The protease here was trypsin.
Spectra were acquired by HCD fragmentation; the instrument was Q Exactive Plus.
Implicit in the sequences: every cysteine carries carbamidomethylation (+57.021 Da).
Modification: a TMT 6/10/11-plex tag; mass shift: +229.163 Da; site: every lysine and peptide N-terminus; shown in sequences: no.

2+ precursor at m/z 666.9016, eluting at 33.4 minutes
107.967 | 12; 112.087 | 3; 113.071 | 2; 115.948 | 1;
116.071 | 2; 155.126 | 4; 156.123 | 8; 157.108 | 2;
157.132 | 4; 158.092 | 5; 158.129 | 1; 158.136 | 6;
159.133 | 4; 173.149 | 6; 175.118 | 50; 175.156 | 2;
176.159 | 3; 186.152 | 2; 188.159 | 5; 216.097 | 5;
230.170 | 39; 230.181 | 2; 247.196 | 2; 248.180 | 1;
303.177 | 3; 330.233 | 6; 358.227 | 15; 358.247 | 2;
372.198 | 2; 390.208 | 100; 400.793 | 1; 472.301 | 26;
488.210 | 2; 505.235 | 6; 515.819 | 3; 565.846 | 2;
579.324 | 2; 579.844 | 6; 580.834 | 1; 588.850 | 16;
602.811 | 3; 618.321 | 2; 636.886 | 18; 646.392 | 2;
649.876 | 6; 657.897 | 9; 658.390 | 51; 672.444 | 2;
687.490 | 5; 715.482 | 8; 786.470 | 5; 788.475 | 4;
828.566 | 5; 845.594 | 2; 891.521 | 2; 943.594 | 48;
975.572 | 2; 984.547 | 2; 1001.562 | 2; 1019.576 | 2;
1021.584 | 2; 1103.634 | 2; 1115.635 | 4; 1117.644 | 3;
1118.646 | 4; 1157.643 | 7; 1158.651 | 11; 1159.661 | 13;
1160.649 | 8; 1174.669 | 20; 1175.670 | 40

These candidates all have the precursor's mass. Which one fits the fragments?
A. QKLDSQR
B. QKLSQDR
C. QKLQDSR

A, QKLDSQR.

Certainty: secure
Fragment ions: 175.118 = y1 +R, 303.177 = y2 +Q, 390.208 = y3 +S, 505.235 = y4 +D, 618.321 = y5 +L, 975.572 = y6 +K, 358.227 = b1 +Q, 715.482 = b2 +K, 828.566 = b3 +L, 943.594 = b4 +D, 472.301 = b4²⁺, 515.819 = b5²⁺ +S, 579.844 = b6²⁺ +Q, 157.108 = y1-H2O, 158.092 = y1-NH3, 372.198 = y3-H2O, 488.210 = y4-NH3, 330.233 = a1, 687.490 = a2, 657.897 = precursor-H2O²⁺, 658.390 = precursor-NH3²⁺, 216.097 = SQ internal, 112.087 = immonium R-NH3, 230.170 = whole tag